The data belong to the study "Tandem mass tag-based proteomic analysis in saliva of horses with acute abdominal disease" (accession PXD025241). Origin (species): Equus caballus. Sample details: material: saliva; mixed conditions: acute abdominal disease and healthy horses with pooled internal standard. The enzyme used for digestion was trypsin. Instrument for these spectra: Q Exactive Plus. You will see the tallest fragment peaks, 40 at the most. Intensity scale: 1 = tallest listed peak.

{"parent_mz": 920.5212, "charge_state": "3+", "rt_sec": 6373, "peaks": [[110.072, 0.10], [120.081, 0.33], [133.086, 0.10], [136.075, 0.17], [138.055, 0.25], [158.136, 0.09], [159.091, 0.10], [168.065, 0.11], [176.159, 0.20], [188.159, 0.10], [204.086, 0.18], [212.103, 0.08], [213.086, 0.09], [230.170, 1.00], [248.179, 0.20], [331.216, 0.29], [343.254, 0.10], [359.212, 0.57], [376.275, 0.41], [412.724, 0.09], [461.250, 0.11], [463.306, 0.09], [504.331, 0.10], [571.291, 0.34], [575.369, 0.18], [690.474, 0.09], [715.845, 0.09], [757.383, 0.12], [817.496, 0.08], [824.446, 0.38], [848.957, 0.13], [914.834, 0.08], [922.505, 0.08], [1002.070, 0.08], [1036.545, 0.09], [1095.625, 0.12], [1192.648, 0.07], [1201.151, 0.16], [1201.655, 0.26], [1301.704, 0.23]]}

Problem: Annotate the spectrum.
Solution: 376.275 is y1 +K[TMT6plex] | 504.331 is y2 +Q | 575.369 is y3 +A | 817.496 is y5 +EI | 1002.070 is y13(2+) | 1201.151 is y17(2+) | 359.212 is b1 +[TMT6plex]-E | 571.291 is b3 +PD | 757.383 is b5 +VS | 848.957 is b11(2+) | 922.505 is b12(2+) +F | 1036.545 is b14(2+) +VE | 1192.648 is b17(2+) +IAQ | 331.216 is a1 | 914.834 is parent-NH3(3+) | 213.086 is int PD | 120.081 is Imm-F | 230.170 is intact tag | 1201.655 is y17(2+)+i

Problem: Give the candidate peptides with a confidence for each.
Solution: [TMT6plex]-EPDVSPELK[TMT6plex]NEFVEIAQK[TMT6plex] (confident, 99%)

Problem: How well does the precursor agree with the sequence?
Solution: We calculate m/z 920.5193, so the error is +2.0 ppm.

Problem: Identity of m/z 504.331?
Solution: That peak, m/z 504.331, is y2: the last 2 residues (QK), charge 1+.